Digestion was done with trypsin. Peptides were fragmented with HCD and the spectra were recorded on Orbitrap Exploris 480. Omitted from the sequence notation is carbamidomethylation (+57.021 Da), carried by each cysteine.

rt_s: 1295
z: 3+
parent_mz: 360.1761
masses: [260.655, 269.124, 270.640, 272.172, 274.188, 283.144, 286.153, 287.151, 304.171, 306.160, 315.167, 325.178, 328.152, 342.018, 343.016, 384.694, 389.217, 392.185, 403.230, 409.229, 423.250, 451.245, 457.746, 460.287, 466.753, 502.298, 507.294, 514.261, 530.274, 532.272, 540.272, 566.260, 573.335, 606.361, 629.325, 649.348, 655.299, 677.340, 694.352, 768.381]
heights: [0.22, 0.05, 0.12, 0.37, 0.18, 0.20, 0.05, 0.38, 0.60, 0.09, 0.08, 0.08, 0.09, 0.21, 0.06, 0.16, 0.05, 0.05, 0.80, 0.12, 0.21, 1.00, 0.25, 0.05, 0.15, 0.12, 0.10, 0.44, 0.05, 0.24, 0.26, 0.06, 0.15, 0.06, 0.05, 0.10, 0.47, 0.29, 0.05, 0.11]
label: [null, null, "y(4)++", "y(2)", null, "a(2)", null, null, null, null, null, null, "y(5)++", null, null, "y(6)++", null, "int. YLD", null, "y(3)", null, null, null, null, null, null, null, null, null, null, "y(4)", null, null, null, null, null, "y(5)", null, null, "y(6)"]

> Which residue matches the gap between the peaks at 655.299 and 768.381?
They sit 113.082 apart, and that matches leucine or isoleucine (L/I) (residue mass 113.084).

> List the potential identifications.
FYLDMHPR - 0.99
Probable co-eluting peptide: FRFPEVER/3 at m/z 360.53, with y(3) 403.230, b(3) 451.245, y(4) 532.272, y(5) 629.325, b(5) 677.340